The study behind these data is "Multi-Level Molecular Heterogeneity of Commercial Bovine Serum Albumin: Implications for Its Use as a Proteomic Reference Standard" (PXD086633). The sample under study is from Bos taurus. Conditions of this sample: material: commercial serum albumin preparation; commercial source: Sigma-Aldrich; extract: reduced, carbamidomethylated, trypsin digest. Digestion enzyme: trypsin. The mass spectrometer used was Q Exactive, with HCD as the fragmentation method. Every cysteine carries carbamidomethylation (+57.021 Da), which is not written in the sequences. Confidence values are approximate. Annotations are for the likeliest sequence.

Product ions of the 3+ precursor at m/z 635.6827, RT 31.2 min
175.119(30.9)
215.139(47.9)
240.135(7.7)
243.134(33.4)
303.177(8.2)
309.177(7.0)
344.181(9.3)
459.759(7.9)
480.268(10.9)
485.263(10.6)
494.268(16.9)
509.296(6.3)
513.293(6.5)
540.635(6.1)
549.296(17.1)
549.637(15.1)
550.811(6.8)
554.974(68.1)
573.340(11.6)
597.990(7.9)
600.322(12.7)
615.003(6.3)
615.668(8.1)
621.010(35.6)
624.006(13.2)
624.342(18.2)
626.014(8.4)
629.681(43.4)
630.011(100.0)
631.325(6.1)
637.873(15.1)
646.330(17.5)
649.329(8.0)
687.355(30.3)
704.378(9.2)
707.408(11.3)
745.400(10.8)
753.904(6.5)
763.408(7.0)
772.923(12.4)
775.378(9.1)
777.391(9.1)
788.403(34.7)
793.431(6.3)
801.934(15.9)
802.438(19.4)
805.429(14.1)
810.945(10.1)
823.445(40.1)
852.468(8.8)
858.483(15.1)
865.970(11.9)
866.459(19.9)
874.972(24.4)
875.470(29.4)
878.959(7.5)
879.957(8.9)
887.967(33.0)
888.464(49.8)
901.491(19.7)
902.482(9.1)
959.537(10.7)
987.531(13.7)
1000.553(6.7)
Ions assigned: y1 = 175.12, y2 = 303.18, y5^2 = 309.18, y6 = 704.38, y7 = 805.43, y8^2 = 459.76, y9^2 = 509.30, y10^2 = 573.34, y14^3 = 554.97, y15^3 = 597.99, b2 = 243.13, b3 = 344.18, b5 = 631.33, b7 = 888.46, b8 = 987.53, b8^2 = 494.27, b9^2 = 550.81, b14^2 = 801.93, b15^2 = 865.97, y4-NH3 = 513.29, y5-NH3 = 600.32, y6-NH3 = 687.36, y7-NH3 = 788.40, y8-NH3 = 901.49, y9-NH3 = 1000.55, y12-NH3^2 = 707.41, y13-NH3^2 = 772.92, y14-NH3^2 = 823.45, y15-NH3^2 = 887.97, b8-H2O^2 = 485.26, b14-NH3^2 = 793.43, a2 = 215.14, a8 = 959.54, precursor-H2O^3 = 629.68, precursor-NH3^3 = 630.01, b14^2+i = 802.44
Best candidate: IETMREKVLTSSARQR
Reliability: 99%
Calculated mass: 1904.0262 Da; Protein: Albumin (ALB, A0A140T897); Location: 205-220